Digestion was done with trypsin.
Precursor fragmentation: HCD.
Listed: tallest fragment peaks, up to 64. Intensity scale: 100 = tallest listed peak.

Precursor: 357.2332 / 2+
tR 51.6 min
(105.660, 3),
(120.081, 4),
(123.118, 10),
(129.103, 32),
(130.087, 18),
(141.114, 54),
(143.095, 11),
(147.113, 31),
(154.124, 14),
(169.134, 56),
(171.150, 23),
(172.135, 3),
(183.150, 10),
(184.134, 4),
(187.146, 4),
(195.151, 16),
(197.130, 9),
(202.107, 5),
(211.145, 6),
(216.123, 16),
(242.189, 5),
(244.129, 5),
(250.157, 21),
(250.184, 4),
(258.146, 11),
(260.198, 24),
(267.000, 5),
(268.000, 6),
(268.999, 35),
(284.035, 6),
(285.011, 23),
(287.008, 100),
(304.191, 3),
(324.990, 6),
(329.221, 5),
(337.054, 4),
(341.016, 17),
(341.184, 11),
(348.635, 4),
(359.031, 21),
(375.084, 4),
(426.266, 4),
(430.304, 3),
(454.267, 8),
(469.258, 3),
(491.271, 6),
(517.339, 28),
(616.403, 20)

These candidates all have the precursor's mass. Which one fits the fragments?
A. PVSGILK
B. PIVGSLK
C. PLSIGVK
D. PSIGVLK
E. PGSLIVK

A

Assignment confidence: almost certain
Peak annotations:
ion	m/z
y1	147.113
y2	260.198
y4	430.304
y5	517.339
y6	616.403
b2	197.130
b4	341.184
b5	454.267
y1-H2O	129.103
y1-NH3	130.087
y2-H2O	242.189
a2	169.134
int(VSG)	244.129
int(SGI)	258.146